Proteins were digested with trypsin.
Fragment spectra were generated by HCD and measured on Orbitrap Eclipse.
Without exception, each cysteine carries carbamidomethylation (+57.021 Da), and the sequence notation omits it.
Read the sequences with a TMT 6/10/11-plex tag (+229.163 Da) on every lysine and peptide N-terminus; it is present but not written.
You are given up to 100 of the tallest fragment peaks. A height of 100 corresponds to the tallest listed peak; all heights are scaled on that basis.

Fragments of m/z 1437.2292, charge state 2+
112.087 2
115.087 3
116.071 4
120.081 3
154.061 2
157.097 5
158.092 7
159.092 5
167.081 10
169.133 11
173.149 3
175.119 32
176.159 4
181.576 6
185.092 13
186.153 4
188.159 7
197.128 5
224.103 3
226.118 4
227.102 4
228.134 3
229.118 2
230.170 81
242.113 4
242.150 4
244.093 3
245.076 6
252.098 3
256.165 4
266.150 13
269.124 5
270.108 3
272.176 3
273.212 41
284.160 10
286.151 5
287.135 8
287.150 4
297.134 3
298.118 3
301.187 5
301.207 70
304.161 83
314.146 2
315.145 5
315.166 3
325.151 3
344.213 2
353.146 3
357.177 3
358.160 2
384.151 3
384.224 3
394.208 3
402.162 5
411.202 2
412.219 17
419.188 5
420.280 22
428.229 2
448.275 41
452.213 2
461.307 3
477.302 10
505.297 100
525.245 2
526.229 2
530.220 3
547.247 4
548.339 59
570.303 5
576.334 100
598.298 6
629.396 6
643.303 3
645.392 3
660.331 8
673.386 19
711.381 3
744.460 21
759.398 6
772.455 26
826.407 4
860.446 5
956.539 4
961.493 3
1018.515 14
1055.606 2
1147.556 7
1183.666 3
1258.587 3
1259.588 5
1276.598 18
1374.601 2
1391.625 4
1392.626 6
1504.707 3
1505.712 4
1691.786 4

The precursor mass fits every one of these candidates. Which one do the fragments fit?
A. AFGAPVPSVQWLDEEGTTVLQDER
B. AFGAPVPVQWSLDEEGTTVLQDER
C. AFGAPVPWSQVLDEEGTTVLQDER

Answer: A

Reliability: 99%
Fragment matches: 175.119 y(1); 304.161 y(2); 419.188 y(3); 547.247 y(4); 660.331 y(5); 759.398 y(6); 860.446 y(7); 961.493 y(8); 1018.515 y(9); 1147.556 y(10); 1276.598 y(11); 1391.625 y(12); 1504.707 y(13); 301.207 b(1); 448.275 b(2); 505.297 b(3); 576.334 b(4); 673.386 b(5); 772.455 b(6); 956.539 b(8); 1055.606 b(9); 1183.666 b(10); 158.092 y(1)-NH3; 286.151 y(2)-H2O; 287.135 y(2)-NH3; 402.162 y(3)-NH3; 530.220 y(4)-NH3; 643.303 y(5)-NH3; 1258.587 y(11)-H2O; 1374.601 y(12)-NH3; 273.212 a(1); 420.280 a(2); 477.302 a(3); 548.339 a(4); 645.392 a(5); 744.460 a(6); 157.097 internal-PS-CO; 167.081 internal-PS-H2O; 169.133 internal-PV-CO; 185.092 internal-PS; 197.128 internal-PV; 226.118 internal-GAP; 228.134 internal-VQ; 229.118 internal-LD; 242.150 internal-LQ; 244.093 internal-QD; 245.076 internal-DE; 266.150 internal-VPS-H2O; 284.160 internal-VPS; 287.150 internal-QW-CO; 315.145 internal-QW; 315.166 internal-SVQ; 357.177 internal-LQD; 358.160 internal-LDE; 412.219 internal-PSVQ; 428.229 internal-QWL; 598.298 internal-PSVQW; 711.381 internal-PSVQWL; 112.087 imm R-NH3; 120.081 imm F; 159.092 imm W; 230.170 cleaved tag; 1259.588 y(11)-H2O isotope; 1392.626 y(12) isotope; 1505.712 y(13) isotope